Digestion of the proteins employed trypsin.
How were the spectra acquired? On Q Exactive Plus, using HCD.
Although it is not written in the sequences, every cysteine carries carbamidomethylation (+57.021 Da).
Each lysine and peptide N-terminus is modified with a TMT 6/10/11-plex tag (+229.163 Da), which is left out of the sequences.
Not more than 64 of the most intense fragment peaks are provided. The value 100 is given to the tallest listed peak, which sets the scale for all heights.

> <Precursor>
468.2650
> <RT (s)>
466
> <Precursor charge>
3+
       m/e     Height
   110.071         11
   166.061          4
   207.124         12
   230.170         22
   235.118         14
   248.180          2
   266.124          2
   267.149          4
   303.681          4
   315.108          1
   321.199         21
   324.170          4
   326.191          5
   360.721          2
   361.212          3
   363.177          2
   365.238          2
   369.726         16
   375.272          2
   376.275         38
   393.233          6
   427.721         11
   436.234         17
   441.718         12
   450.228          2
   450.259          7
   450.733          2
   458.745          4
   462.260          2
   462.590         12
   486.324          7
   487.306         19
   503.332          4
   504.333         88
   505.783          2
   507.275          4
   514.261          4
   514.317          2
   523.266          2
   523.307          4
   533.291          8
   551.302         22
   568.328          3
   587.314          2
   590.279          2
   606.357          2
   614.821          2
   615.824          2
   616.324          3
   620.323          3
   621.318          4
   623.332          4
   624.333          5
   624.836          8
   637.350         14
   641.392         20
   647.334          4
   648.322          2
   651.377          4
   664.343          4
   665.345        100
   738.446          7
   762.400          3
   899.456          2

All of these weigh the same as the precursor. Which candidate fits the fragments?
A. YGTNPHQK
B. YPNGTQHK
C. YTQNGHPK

YGTNPHQK (A). Matches (b and y ions) = 15 for A, 7 for B and 4 for C.

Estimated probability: 99%
Annotated peaks: b4 665.35, y2 504.33, y1 376.28, b3 551.30, whole tag 230.17, y3++ 321.20, y3 641.39, y2-NH3 487.31, y4++ 369.73, a4 637.35, int. PH 235.12, p-NH3+++ 462.59, int. PH-CO 207.12, b6-NH3++ 441.72, immonium H 110.07, b3-H2O 533.29, y2-H2O 486.32, y4 738.45, b2 450.26, b1 393.23, a3 523.31, b4-H2O 647.33, b7++ 514.26, b5 762.40, y4-NH3++ 361.21, b4-NH3 648.32, y7++ 505.78, b6 899.46, a1 365.24, p-H2O+++ 462.26, b6++ 450.23, int. PHQ 363.18, int. HQ 266.12